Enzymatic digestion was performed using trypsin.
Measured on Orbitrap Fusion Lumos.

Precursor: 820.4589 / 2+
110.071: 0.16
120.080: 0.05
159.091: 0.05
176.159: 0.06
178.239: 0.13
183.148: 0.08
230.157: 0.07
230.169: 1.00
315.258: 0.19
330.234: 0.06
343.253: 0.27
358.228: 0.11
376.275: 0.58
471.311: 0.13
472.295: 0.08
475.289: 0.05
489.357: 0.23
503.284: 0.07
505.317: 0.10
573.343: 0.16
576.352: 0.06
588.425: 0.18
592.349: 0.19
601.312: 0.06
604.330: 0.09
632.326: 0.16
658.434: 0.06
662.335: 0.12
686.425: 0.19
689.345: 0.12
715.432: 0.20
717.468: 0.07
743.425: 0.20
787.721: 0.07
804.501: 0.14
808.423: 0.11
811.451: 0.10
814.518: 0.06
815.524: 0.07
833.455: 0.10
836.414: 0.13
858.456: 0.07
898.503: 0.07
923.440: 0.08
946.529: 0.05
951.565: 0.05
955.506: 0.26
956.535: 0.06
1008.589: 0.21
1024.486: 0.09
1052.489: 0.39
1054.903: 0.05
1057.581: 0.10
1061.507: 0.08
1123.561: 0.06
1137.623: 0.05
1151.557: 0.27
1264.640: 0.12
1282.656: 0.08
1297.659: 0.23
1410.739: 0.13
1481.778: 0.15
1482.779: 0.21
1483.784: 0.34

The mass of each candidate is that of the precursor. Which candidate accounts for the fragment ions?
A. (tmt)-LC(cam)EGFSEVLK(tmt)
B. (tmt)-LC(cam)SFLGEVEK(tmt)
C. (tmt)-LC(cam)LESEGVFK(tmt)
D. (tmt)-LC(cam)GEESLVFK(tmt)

It's A: (tmt)-LC(cam)EGFSEVLK(tmt). Matched b and y ions per candidate: 18 for A, 7 for B, 6 for C and 8 for D.

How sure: 99%
Fragment ions:
120.08 → imm(F)
230.17 → cleaved tag
315.26 → a1
343.25 → b1
376.28 → y1
475.29 → a2
489.36 → y2
503.28 → b2
588.43 → y3
604.33 → a3
632.33 → b3
689.35 → b4
717.47 → y4
804.50 → y5
808.42 → a5
811.45 → precursor-H2O²⁺
836.41 → b5
923.44 → b6
951.57 → y6
1008.59 → y7
1024.49 → a7
1052.49 → b7
1123.56 → a8
1137.62 → y8
1151.56 → b8
1264.64 → b9
1297.66 → y9